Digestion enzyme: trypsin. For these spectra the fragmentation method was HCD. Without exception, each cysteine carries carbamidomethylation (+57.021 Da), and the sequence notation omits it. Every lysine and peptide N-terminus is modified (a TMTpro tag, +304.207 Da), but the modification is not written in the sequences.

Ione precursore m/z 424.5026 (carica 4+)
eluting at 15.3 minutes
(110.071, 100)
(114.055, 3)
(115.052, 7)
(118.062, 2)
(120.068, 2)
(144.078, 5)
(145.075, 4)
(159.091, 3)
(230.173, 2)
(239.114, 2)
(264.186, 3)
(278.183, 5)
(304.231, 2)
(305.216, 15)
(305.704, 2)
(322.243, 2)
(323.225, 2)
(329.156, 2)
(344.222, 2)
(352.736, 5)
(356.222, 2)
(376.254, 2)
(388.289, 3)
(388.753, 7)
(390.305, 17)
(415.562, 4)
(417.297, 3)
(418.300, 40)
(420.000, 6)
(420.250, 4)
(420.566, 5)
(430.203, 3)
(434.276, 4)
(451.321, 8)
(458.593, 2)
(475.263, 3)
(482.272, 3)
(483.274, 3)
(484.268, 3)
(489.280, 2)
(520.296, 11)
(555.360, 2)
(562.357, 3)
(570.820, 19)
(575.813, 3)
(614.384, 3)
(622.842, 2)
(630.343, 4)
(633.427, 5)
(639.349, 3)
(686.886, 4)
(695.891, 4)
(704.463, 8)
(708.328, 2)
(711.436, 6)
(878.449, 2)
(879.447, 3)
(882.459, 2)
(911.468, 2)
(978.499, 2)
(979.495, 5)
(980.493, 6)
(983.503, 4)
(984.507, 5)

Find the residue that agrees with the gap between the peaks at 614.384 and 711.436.
Measured gap 97.052 versus residue mass 97.053: a match to proline (P).

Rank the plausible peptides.
IHTGDRPYK
Est. probability: 98%
Other possibilities: none in contention

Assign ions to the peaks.
  110.071 Imm-H
  239.114 HT internal
  278.183 b2++
  305.216 intact tag
  329.156 GDR internal
  356.222 y3++
  390.305 a1
  415.562 b8+++
  418.300 b1
  420.000 precursor-H2O++++
  420.250 precursor-NH3++++
  430.203 TGDR internal
  434.276 y4++
  451.321 y1
  483.274 y5-NH3++
  484.268 b6-NH3++
  520.296 y6++
  555.360 b2
  570.820 y7++
  614.384 y2
  622.842 b8++
  630.343 y8-H2O++
  639.349 y8++
  711.436 y3

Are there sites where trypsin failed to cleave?
The peptide contains none.

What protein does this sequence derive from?
Zinc finger protein 384 (ZNF384, Q8TF68), residues 366 to 374 (shared; other genes: 2).

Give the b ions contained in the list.
b1, b2 and b8.

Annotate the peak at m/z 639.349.
That peak, m/z 639.349, is y8++: the last 8 residues (HTGDRPYK), charge 2+.